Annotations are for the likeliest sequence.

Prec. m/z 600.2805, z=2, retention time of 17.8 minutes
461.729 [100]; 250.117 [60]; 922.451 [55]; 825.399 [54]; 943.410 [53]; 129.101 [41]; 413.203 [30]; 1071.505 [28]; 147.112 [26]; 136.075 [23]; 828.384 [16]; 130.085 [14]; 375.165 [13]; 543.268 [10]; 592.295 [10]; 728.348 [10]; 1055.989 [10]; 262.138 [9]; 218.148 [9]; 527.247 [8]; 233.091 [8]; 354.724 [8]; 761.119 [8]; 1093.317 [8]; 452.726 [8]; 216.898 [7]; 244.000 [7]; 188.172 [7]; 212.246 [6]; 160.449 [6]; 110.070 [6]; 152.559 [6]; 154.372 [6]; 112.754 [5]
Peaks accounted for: 147.11 -> y1, 218.15 -> y2, 543.27 -> y5, 728.35 -> y7, 825.40 -> y8, 413.20 -> y8²⁺, 922.45 -> y9, 461.73 -> y9²⁺, 375.17 -> b3, 129.10 -> y1-H2O, 130.09 -> y1-NH3, 250.12 -> a2, 110.07 -> H immonium, 136.08 -> Y immonium
Candidate: NYPPGQHGMAK (confident)
PTMs: none | Formula: C52H78N16O15S | Bonds covered: 6 of 10 | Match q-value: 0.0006 | Taxon: Flavobacterium johnsoniae | Precursor neutral mass: 1198.546 Da

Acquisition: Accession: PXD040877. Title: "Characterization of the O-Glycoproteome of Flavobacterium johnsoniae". Source species: Flavobacterium johnsoniae UW101. The protease here was trypsin. Instrument used: Orbitrap Fusion Lumos.